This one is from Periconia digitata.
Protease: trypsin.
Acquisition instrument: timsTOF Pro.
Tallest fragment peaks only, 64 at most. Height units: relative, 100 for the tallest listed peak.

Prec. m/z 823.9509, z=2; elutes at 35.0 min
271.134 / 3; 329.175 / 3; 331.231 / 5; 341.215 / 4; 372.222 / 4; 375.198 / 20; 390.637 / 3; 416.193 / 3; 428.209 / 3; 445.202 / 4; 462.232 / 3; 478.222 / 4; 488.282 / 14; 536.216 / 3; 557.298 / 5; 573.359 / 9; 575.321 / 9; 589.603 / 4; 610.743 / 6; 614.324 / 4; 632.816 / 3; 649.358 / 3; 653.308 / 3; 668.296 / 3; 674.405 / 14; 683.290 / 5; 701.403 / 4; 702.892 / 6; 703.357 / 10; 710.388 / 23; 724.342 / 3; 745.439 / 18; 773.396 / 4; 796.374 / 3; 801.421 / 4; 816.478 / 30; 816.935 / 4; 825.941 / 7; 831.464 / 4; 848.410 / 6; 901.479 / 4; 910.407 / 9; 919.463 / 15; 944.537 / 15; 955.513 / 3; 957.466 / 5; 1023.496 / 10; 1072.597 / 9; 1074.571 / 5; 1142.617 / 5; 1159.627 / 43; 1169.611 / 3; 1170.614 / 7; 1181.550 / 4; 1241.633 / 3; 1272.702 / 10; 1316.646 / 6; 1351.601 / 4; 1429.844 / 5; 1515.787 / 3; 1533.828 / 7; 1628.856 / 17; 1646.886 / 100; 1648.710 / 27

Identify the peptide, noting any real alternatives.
{"INFLSQQAATIEALK": 0.99}

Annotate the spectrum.
y3	331.231
b3	375.198
int NFLS	462.232
b4	488.282
b5-H2O	557.298
y5	573.359
b5	575.321
y6	674.405
y13-H2O^2	701.403
y13^2	710.388
y7	745.439
y8	816.478
y9	944.537
b9-H2O	955.513
y10	1072.597
b10	1074.571
y11-NH3	1142.617
y11	1159.627
b11-H2O	1169.611
b11-NH3	1170.614
y12	1272.702
y14-H2O	1515.787
y14	1533.828